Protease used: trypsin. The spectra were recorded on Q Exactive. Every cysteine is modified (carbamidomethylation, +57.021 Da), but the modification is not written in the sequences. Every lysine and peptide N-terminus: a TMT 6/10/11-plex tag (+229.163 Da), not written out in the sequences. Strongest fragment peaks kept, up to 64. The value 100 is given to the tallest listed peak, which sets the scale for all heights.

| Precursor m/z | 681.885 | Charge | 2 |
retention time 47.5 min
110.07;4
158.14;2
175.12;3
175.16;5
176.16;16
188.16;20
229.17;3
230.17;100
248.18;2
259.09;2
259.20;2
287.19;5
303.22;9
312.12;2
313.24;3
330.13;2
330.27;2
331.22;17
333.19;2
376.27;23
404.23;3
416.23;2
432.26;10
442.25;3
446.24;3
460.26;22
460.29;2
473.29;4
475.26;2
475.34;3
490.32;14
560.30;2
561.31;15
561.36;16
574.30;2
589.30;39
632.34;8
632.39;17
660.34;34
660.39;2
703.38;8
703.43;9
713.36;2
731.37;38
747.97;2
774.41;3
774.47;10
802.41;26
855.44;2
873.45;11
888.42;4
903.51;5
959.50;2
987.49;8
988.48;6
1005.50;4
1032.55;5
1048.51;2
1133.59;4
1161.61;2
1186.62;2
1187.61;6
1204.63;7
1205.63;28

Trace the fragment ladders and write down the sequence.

In neutral form, the 2+ precursor at m/z 681.885 has a mass of 1361.755 Da.

The y series goes from the C-terminus, and its starting value is water plus a proton (19.018):
y1 376.27: +357.25 = K(+229.16)
y2 490.32: +114.05 = N
y3 561.36: +71.04 = A
y4 632.39: +71.03 = A
y5 703.43: +71.04 = A
y6 774.47: +71.04 = A
y7 903.51: +129.04 = E
y8 1032.55: +129.04 = E
From: last y ion; to: whole peptide (MH+); difference: 330.21 = T with the terminal +229.16

b ladder as read from the N-terminus, with a proton (1.007) as the base:
b1 331.22: +330.21 = T with the terminal +229.16
b2 460.26: +129.04 = E
b3 589.30: +129.04 = E
b4 660.34: +71.04 = A
b5 731.37: +71.03 = A
b6 802.41: +71.04 = A
b7 873.45: +71.04 = A
b8 987.49: +114.04 = N
From the final b ion to the full peptide (MH+, water subtracted): 357.26 = K(+229.16)

TEEAAAANK, calculated mass 1361.756 Da, is the peptide that was matched.

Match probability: 0.99
Fragment annotation: intact tag 230.17; internal-EE 259.09; a1 303.22; internal-EEA-H2O 312.12; internal-EEA 330.13; b1 331.22; y1 376.27; a2 432.26; b2-H2O 442.25; b2 460.26; y2-NH3 473.29; y2 490.32; a3 561.31; y3 561.36; b3 589.30; a4 632.34; y4 632.39; b4 660.34; a5 703.38; y5 703.43; b5-H2O 713.36; b5 731.37; a6 774.41; y6 774.47; b6 802.41; b7-H2O 855.44; b7 873.45; y7 903.51; a8 959.50; b8 987.49; y8 1032.55